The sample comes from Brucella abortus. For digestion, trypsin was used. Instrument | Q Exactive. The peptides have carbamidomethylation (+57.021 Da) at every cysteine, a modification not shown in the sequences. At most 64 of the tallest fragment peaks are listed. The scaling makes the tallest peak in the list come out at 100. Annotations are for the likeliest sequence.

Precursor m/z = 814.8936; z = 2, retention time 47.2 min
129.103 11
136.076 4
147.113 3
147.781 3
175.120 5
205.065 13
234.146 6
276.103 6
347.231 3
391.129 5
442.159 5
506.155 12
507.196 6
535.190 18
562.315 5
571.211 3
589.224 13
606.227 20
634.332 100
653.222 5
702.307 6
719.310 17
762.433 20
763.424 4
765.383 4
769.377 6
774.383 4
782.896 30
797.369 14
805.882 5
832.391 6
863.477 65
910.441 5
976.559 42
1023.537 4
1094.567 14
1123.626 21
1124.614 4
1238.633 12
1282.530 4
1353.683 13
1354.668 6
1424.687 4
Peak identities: 175.120 y1, 205.065 b2, 276.103 b3, 391.129 b4, 442.159 b5-CH4SO, 506.155 b5, 562.315 y9 2+, 589.224 b6-CH4SO, 634.332 y5, 653.222 b6, 702.307 b7-CH4SO, 762.433 y6, 782.896 precursor-CH4SO 2+, 805.882 precursor-H2O 2+, 863.477 y7, 976.559 y8, 1123.626 y9, 1353.683 y11
Leading candidate: M(ox)GADDFITKPFSQR
Est. probability: 99%
Also possible: none close
Molecular formula: C71H109N19O23S | Mass error: +3.8 ppm | Share of listed intensity explained: 67% | Cleavages seen: 9 of 13 | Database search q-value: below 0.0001 | Protein match: Flagellar transcriptional regulator FtcR (bvrR, Q57AG9) | Location: 99-112 | Species: Brucella abortus